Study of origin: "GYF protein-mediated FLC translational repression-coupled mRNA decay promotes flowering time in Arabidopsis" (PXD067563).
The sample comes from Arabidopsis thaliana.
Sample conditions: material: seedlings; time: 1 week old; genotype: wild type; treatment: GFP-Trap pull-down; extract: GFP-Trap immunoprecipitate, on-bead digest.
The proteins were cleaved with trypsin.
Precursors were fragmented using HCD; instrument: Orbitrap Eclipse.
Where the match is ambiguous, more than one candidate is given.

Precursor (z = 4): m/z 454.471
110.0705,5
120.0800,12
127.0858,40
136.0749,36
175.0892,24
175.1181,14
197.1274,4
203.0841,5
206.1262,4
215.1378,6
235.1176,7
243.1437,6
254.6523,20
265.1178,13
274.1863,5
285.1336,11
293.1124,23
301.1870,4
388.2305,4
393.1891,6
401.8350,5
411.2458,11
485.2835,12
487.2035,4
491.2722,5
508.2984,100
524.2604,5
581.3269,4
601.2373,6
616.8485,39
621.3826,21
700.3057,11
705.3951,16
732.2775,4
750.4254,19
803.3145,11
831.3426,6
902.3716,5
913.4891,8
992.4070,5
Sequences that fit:
1. AMFHSDNVYEIPHVR | very high
Modifications: none; Elemental formula: C81H119N23O23S; Observed mass: 1813.855 Da
Fragment assignments:
mz,ion
508.2984,y4
136.0749,Imm-Y
175.0892,a2
293.1124,int YE
621.3826,y5
254.6523,y4++
750.4254,y6
175.1181,y1
265.1178,int YE-CO
120.0800,Imm-F
285.1336,int FH
411.2458,y3
803.3145,b7
913.4891,y7
235.1176,int PH
491.2722,y4-NH3
110.0705,Imm-H
274.1863,y2
203.0841,b2
902.3716,b8
206.1262,y3++